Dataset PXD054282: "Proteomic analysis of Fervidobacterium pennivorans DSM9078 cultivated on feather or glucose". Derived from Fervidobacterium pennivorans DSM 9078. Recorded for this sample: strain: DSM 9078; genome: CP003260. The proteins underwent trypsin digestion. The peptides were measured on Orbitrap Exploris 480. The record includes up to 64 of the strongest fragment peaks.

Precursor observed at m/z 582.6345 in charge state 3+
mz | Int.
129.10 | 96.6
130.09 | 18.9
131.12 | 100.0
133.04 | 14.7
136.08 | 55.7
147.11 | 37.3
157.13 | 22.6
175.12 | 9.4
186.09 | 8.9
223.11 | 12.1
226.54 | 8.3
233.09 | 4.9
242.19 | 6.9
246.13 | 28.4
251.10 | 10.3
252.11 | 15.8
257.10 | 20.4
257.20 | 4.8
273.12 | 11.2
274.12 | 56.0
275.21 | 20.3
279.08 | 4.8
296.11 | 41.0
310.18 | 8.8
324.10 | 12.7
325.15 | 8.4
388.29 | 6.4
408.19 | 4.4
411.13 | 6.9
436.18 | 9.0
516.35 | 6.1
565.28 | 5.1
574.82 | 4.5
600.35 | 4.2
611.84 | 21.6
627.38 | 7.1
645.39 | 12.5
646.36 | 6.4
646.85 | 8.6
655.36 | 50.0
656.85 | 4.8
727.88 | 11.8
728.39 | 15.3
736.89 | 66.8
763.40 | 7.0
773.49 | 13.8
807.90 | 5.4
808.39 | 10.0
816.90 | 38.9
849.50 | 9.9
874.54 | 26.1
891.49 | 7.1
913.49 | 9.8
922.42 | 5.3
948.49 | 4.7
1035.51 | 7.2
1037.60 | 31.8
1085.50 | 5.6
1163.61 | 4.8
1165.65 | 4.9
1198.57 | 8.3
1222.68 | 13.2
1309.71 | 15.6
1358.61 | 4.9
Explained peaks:
147.11: y1
275.21: y2
388.29: y3
516.35: y4
645.39: y5
773.49: y6
874.54: y7
1037.60: y8
1165.65: y9
1222.68: y10
611.84: y10^2+
1309.71: y11
655.36: y11^2+
736.89: y12^2+
816.90: y13^2+
274.12: b2
1358.61: b11
129.10: y1-18
130.09: y1-17
257.20: y2-18
627.38: y5-18
574.82: y9-17^2+
646.85: y11-17^2+
727.88: y12-18^2+
807.90: y13-18^2+
808.39: y13-17^2+
246.13: a2
186.09: internal-GQ
223.11: internal-YS-28
233.09: internal-YS-18
242.19: internal-LK
251.10: internal-YS
273.12: internal-SGQ
296.11: internal-C(cam)Y-28
324.10: internal-C(cam)Y
411.13: internal-C(cam)YS
436.18: internal-YSGQ
133.04: imm. C(cam)
136.08: imm. Y
728.39: y12-18^2+ iso1
Proposed peptide: LC(cam)YSGQYTKEQLKK
Estimated probability: 0.99
Error: -0.1 ppm
Protein: Probable butyrate kinase (buk, H9UAE2)
Residues: 226-239
Precursor neutral mass: 1744.882 Da